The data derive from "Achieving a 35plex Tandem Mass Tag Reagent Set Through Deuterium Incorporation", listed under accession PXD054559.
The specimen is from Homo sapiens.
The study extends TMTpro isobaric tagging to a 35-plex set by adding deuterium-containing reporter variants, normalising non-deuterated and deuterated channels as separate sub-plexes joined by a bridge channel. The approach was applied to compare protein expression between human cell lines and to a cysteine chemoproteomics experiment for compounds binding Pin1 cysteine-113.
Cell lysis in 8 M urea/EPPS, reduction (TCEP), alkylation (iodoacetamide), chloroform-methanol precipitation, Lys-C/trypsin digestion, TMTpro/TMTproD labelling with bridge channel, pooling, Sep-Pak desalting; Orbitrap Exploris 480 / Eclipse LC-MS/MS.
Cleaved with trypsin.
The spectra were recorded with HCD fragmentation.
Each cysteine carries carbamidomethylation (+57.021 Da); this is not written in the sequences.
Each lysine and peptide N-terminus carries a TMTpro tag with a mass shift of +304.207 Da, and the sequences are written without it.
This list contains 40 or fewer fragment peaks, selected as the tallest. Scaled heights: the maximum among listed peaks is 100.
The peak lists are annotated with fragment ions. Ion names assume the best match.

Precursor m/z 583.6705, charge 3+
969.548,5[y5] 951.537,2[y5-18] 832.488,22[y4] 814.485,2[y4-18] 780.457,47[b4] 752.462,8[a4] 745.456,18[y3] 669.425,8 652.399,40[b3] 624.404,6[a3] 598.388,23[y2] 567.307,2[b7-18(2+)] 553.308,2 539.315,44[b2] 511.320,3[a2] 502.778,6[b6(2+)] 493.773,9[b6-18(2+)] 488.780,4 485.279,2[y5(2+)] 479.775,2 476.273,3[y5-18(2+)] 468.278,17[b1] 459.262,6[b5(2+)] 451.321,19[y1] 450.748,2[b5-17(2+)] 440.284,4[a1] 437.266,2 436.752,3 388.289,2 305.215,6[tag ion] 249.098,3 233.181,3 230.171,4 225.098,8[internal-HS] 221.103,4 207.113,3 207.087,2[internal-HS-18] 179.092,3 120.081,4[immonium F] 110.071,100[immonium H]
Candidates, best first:
* YALQHSFFK	very high
Mods: only the fixed ones
Elemental formula: C72[13C]14H127N15[15N]4O19
Mass error: -0.6 ppm
Intensity explained: 91%
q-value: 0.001
Precursor neutral mass: 1747.990 Da
Cleavage: one end was not made by the enzyme